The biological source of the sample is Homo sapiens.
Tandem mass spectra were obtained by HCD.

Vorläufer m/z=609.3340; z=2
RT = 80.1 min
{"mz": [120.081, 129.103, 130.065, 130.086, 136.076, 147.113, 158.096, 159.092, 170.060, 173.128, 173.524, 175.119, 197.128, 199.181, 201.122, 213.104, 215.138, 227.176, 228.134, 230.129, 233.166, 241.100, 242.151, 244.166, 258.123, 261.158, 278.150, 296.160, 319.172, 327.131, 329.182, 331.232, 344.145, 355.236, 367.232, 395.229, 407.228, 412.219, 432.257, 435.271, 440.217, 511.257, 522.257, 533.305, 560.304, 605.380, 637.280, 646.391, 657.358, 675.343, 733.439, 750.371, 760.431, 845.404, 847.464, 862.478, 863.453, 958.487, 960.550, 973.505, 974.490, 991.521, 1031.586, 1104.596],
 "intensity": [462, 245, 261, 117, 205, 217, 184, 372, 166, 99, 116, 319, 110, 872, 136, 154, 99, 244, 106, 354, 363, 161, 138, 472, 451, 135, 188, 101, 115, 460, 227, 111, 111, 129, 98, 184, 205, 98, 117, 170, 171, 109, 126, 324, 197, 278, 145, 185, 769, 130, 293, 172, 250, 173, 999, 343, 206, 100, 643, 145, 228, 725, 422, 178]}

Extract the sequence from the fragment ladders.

The precursor m/z of 609.3340 at charge 2+ translates to a neutral mass of 1216.653 Da.

y fragments, read from the C-terminus, starting with one water and one proton (19.018):
y1 175.119: +156.101 = R
y3 319.172: +144.053 = perhaps G + S (order unknown)
y4 432.257: +113.085 = L/I
y5 533.305: +101.048 = T
y6 646.391: +113.086 = L/I
y7 760.431: +114.040 = N
y8 847.464: +87.033 = S
y9 960.550: +113.086 = L/I
y10 1031.586: +71.036 = A
What remains between the final y ion and the whole peptide (MH+)? 186.07 = W

The steps fix WALSNLTL<gap 144.053>R, where a mass stands for residues that they leave open. Any L could be I.

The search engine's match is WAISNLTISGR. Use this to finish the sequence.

SG weighs 144.053, for the gap of 144.053.
The peptide's calculated mass is 1216.656 Da.

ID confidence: confident
Ions assigned: 175.119 y1+; 319.172 y3+; 432.257 y4+; 533.305 y5+; 646.391 y6+; 760.431 y7+; 847.464 y8+; 960.550 y9+; 1031.586 y10+; 258.123 b2+; 230.129 a2+; 329.182 int NLT; 159.092 imm W